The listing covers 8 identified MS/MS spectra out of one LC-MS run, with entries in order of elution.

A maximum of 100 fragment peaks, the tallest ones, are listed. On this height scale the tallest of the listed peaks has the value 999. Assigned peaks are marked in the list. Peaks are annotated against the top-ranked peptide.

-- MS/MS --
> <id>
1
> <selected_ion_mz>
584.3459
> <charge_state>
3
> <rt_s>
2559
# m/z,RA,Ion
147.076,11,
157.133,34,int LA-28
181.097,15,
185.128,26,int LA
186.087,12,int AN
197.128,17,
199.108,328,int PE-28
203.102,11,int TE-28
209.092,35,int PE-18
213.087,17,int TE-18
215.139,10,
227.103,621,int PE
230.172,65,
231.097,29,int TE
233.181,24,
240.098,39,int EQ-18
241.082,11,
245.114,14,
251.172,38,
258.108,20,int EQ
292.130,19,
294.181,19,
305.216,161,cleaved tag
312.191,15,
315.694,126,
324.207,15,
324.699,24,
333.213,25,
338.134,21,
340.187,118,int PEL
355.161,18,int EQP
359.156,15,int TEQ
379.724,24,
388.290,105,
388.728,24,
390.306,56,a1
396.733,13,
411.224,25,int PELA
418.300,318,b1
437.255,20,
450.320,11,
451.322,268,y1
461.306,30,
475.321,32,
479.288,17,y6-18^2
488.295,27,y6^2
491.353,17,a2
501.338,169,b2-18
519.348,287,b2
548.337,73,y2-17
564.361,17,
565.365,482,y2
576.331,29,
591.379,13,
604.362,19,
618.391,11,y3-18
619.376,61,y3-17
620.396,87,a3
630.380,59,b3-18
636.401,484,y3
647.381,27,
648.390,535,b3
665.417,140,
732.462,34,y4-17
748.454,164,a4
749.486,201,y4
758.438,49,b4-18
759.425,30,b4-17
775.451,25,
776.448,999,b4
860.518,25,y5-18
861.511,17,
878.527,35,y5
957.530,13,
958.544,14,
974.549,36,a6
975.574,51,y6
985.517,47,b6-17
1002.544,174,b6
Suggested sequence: (+304.21)-LTEQPELANK(+304.21) (prob. 0.99)
Chemical formula: C65[13C]14H133N15[15N]4O24 | Share of listed intensity explained: 86% | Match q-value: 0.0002 | Source protein: Dihydrofolate reductase (DHFR, P00374) | Location: 100-109

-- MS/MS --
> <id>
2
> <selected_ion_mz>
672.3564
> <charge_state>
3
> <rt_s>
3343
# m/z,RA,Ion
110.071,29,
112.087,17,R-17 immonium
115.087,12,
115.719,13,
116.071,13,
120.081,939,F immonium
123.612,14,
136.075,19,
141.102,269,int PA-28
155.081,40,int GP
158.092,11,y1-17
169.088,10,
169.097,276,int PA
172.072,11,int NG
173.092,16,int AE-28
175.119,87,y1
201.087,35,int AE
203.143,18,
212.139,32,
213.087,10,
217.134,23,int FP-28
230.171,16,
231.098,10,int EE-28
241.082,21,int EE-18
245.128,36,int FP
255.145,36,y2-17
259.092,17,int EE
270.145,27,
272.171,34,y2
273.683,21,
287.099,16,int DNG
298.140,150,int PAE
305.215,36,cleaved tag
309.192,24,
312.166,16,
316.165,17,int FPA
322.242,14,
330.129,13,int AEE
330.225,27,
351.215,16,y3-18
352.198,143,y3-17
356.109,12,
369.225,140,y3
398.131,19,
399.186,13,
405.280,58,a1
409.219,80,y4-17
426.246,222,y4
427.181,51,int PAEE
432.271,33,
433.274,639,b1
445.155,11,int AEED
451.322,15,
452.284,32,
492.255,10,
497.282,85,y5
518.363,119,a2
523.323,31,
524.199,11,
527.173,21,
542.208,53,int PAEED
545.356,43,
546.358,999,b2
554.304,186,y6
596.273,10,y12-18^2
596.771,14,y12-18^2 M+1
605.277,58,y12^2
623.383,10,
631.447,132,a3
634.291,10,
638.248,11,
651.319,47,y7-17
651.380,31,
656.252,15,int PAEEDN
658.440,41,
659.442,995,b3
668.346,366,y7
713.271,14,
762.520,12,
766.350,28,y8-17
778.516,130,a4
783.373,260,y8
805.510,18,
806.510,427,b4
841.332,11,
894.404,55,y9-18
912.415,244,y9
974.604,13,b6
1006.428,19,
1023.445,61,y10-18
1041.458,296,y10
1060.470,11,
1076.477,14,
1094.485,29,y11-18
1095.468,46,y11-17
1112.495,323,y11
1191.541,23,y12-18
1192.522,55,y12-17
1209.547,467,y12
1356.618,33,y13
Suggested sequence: (+304.21)-QLLFPAEEDNGAGPPR (prob. 0.99)
Chemical formula: C83[13C]7H140N22[15N]2O28 | Share of listed intensity explained: 92% | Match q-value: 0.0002 | Source protein: Rho guanine nucleotide exchange factor 1 (ARHGEF1, Q92888) | Location: 836-851

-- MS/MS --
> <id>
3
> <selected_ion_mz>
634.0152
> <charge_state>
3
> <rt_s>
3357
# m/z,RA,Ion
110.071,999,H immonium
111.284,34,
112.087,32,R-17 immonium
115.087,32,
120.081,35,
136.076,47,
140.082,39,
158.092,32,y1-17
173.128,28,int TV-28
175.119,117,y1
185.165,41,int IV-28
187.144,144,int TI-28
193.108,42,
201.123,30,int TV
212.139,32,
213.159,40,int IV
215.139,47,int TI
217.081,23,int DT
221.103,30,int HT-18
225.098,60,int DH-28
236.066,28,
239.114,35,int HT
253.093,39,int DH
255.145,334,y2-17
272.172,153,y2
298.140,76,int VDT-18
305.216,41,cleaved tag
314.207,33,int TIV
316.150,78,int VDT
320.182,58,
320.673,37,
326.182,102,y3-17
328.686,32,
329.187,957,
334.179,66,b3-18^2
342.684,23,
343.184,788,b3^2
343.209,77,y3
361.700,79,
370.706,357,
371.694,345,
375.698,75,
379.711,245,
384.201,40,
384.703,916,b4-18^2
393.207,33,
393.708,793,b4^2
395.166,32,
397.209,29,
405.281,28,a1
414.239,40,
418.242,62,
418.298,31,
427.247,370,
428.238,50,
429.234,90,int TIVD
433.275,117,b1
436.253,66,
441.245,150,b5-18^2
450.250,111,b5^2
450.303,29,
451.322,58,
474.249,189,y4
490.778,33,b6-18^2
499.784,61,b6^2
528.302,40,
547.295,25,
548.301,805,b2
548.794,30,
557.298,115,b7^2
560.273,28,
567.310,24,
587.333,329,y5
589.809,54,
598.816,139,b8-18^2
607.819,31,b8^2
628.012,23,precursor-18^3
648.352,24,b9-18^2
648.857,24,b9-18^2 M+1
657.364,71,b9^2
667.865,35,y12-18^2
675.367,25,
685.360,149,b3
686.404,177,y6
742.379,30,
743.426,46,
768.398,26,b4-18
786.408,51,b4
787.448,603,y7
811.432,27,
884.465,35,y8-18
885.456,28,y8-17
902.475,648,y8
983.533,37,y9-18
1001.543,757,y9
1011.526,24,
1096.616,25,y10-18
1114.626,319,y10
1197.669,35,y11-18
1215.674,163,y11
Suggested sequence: (+304.21)-QDHTIVDTVLMAPR (prob. 0.99)
Chemical formula: C76[13C]7H139N21[15N]2O25S | Share of listed intensity explained: 74% | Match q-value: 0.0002 | Source protein: Integrin beta-4 (ITGB4, P16144) | Location: 879-892

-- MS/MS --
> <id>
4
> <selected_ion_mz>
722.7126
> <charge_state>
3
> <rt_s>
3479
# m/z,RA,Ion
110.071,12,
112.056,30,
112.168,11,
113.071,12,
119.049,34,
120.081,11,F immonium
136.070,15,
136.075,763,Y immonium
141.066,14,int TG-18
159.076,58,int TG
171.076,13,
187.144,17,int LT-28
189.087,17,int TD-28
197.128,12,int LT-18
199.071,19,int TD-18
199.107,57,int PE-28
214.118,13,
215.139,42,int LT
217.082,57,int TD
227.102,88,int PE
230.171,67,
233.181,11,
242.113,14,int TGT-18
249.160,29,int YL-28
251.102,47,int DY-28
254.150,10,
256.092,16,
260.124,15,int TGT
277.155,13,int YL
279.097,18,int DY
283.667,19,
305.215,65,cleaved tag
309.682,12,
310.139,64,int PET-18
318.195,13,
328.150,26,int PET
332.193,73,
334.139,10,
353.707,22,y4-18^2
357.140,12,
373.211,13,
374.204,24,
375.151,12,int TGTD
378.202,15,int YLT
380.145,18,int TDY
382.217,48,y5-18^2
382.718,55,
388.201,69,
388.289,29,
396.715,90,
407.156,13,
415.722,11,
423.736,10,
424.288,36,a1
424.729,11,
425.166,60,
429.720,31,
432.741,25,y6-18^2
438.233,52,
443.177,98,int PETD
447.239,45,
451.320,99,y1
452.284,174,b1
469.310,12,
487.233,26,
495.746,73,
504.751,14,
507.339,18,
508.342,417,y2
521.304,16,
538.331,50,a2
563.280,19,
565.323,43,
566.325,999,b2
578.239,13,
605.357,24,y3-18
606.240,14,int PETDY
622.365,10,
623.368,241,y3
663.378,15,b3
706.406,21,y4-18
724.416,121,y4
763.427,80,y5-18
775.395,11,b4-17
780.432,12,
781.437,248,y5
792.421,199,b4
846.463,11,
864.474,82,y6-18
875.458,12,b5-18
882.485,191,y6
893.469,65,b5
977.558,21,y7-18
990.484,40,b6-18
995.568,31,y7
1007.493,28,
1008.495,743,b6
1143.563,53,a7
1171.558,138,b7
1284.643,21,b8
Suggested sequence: (+304.21)-FNPETDYLTGTDGK(+304.21) (prob. 0.99)
Chemical formula: C84[13C]14H150N18[15N]4O32 | Share of listed intensity explained: 83% | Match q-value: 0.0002 | Source protein: Aconitate hydratase, mitochondrial (ACO2, Q99798) | Location: 507-520

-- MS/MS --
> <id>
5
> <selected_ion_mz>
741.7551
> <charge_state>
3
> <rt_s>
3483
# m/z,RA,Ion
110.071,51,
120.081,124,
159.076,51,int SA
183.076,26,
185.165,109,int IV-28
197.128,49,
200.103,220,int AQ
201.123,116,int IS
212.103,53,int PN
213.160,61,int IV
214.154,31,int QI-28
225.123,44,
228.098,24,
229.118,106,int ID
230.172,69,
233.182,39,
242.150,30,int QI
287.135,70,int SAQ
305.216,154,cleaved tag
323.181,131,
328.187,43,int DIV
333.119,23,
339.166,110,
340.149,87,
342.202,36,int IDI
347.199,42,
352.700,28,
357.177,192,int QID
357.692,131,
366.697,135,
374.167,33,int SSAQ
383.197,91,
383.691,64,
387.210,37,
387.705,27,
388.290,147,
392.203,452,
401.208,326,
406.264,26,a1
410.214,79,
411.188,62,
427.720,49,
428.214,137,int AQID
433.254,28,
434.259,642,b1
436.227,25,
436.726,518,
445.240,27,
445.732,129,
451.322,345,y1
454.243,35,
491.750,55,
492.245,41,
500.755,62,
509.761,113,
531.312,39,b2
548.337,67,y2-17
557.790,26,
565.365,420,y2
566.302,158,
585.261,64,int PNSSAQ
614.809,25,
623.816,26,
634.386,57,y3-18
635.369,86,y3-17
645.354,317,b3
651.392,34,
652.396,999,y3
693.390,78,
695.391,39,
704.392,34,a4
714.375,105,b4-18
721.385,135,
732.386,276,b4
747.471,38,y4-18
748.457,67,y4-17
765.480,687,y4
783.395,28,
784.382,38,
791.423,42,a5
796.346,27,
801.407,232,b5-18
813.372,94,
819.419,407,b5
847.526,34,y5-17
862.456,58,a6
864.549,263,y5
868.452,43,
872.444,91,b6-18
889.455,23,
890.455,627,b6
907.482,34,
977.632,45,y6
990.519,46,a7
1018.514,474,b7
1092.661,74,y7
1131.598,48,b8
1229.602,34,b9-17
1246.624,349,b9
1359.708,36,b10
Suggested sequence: (+304.21)-EPNSSAQIDIVISNK(+304.21) (prob. 0.99)
Chemical formula: C84[13C]14H165N21[15N]4O32 | Share of listed intensity explained: 67% | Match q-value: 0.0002 | Source protein: Trifunctional purine biosynthetic protein adenosine-3 (GART, P22102) | Location: 830-844

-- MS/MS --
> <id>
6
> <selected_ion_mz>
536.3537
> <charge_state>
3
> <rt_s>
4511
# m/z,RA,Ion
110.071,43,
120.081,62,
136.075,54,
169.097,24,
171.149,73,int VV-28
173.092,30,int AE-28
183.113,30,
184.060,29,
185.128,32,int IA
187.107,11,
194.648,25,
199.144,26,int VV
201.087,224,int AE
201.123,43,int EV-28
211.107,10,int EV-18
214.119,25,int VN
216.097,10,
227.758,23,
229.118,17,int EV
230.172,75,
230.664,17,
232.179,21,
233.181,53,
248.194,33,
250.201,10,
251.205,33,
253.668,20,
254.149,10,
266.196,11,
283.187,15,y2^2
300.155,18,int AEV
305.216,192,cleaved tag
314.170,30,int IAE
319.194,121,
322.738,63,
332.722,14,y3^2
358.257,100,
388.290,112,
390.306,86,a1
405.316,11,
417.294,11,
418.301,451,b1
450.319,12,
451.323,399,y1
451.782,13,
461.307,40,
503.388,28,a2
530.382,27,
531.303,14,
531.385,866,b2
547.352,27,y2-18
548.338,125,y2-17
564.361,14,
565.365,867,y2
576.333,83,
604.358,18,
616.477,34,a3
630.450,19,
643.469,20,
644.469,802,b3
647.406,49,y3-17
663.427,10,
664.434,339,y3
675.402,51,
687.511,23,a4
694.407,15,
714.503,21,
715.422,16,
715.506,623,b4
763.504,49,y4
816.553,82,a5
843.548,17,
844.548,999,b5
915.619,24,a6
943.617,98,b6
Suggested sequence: (+304.21)-IIIAEVVNK(+304.21) (prob. 0.99)
Chemical formula: C62[13C]14H133N13[15N]4O19 | Share of listed intensity explained: 83% | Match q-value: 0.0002 | Source protein: Unconventional myosin-Ib (MYO1B, O43795) | Location: 987-995

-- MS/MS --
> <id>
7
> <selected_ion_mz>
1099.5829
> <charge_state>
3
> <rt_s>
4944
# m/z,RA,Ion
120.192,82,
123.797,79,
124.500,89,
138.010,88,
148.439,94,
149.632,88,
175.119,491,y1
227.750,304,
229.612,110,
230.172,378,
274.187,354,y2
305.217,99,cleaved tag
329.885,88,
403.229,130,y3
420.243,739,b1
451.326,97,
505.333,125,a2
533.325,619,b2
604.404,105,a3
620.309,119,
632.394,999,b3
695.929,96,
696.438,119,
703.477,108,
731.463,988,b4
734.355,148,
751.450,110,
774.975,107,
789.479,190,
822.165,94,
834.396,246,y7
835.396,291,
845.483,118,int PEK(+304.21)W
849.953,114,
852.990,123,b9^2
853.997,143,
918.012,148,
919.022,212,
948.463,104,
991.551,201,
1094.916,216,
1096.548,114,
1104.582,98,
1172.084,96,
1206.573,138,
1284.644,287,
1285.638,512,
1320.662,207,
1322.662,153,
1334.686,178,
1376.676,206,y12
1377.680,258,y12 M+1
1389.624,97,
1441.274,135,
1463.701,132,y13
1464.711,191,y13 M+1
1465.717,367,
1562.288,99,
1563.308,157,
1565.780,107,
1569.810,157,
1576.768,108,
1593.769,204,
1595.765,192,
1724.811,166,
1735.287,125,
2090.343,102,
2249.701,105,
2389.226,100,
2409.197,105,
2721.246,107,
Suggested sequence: (+304.21)-DLVVPEK(+304.21)WEESGPQFITNSEEVR (prob. 0.99)
Chemical formula: C135[13C]14H232N32[15N]4O47 | Share of listed intensity explained: 42% | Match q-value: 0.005 | Source protein: Mitotic spindle assembly checkpoint protein MAD2A (MAD2L1, Q13257) | Location: 160-182

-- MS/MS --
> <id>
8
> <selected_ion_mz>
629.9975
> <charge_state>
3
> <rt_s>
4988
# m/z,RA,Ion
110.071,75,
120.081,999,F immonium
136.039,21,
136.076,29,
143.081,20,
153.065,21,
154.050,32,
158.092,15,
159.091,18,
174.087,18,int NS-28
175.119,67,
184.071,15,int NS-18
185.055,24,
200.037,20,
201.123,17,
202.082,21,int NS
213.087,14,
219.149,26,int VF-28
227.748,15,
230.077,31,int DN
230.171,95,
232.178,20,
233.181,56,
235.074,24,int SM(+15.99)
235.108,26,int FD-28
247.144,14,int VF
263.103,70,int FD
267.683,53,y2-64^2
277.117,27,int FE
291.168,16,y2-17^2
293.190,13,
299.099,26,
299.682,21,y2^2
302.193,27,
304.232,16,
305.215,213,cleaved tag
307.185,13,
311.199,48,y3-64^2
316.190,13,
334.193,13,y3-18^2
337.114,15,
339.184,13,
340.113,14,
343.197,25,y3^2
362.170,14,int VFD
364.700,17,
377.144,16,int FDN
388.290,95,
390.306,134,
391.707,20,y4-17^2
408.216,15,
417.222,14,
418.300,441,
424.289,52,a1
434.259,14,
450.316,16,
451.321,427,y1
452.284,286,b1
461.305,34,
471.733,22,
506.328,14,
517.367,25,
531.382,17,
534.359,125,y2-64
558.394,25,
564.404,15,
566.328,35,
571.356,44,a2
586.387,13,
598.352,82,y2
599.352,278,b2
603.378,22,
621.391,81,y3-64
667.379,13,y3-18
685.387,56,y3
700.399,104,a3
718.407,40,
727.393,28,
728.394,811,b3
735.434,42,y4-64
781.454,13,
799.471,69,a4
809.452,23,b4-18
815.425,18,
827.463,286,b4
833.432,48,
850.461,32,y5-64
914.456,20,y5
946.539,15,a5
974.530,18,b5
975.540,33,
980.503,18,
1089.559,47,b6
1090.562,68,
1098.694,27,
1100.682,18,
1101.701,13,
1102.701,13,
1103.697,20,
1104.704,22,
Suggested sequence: (+304.21)-FFEVFDNSM(+15.99)K(+304.21) (prob. 0.99)
Chemical formula: C75[13C]14H132N14[15N]4O24S | Share of listed intensity explained: 69% | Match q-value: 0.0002 | Source protein: Transformation/transcription domain-associated protein (TRRAP, Q9Y4A5) | Location: 2458-2467

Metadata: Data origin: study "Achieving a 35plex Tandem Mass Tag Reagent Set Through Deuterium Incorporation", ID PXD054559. The biological source of the sample is Homo sapiens. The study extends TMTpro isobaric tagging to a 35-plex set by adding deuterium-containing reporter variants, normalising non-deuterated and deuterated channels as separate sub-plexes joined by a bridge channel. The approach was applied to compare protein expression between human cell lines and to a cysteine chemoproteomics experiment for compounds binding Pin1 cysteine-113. Digested with trypsin. The method of fragmentation was HCD.